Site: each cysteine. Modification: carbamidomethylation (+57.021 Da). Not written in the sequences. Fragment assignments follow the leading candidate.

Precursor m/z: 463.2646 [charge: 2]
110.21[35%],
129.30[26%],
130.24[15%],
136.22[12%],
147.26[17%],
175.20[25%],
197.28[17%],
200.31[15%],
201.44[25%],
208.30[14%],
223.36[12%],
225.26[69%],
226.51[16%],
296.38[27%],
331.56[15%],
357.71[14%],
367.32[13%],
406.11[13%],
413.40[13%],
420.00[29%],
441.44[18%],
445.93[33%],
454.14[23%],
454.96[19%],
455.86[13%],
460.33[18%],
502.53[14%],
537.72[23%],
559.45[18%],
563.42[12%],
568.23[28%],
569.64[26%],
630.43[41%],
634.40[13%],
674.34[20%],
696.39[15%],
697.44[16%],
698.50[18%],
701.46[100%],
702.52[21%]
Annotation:
175.20,y1 +R
460.33,y4 +AIT
559.45,y5 +V
630.43,y6 +A
701.46,y7 +A
420.00,y8^2+ +H
225.26,b2 +SH
367.32,b4 +AA
110.21,immonium H
702.52,y7 isotope
Rank 1: SHAAVAITR
Chance of being right: 99%
Precursor mass error: +0.6 ppm | Observed mass: 924.515 Da

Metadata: This one is from Mus musculus. Experimental condition: material: retina; genotype: RhoP23H/WT heterozygous; health: retinitis pigmentosa model (autosomal dominant). The digesting enzyme was trypsin. Which instrument and fragmentation? Orbitrap Fusion Lumos and HCD. The fragment scans are low resolution (about ±0.5 m/z).